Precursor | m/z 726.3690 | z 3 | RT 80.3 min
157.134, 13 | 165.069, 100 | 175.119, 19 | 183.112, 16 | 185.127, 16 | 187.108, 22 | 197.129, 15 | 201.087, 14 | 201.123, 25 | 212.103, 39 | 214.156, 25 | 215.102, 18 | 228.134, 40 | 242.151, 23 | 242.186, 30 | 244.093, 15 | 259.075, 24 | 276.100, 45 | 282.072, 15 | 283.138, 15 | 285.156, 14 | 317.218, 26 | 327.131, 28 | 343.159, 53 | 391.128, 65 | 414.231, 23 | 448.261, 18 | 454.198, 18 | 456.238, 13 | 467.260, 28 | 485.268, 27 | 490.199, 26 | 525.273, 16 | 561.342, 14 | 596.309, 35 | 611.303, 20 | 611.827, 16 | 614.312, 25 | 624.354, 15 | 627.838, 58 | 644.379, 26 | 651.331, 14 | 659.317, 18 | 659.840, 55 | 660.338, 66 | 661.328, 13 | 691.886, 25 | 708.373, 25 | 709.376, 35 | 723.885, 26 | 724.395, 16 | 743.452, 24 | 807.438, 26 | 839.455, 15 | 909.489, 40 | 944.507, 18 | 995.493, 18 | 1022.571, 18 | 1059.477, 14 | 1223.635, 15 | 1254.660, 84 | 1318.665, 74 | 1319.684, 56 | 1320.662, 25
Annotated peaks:
m/z 317.218: y3 +GLK
m/z 448.261: y4 +M
m/z 561.342: y5 +L
m/z 708.373: y6 +M(+15.99)
m/z 807.438: y7 +V
m/z 944.507: y8 +H
m/z 611.303: y11²⁺ +GGY
m/z 1318.665: y12 +P
m/z 659.840: y12²⁺
m/z 723.885: y13²⁺ +K
m/z 276.100: b2 +M(+15.99)Q
m/z 391.128: b3 +D
m/z 490.199: b4 +V
m/z 242.186: y2-H2O
m/z 644.379: y6-CH4SO
m/z 743.452: y7-CH4SO
m/z 1254.660: y12-CH4SO
m/z 627.838: y12-CH4SO²⁺
m/z 651.331: y12-NH3²⁺
m/z 691.886: y13-CH4SO²⁺
m/z 212.103: b2-CH4SO
m/z 259.075: b2-NH3
m/z 327.131: b3-CH4SO
m/z 995.493: b9-H2O
m/z 343.159: QDV internal
m/z 660.338: y12²⁺ isotope
Candidate sequences:
1) M(+15.99)QDVQLKPGGYHVM(+15.99)LMGLK | very strong, 99%
Error: +0.4 ppm | Matched intensity: 51% | Backbone bonds with an ion: 12 of 18 | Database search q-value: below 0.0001 | Protein match: Copper chaperone PCu(A)C (Rmet_0137, Q1LS53)

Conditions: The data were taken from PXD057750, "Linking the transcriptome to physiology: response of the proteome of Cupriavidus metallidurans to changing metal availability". The sample was prepared from Cupriavidus metallidurans CH34. Recorded for this sample: medium: Tris-buffered mineral salt medium with sodium gluconate. The enzyme used for digestion was trypsin. Peptides were fragmented with HCD and the spectra were recorded on Orbitrap Exploris 480.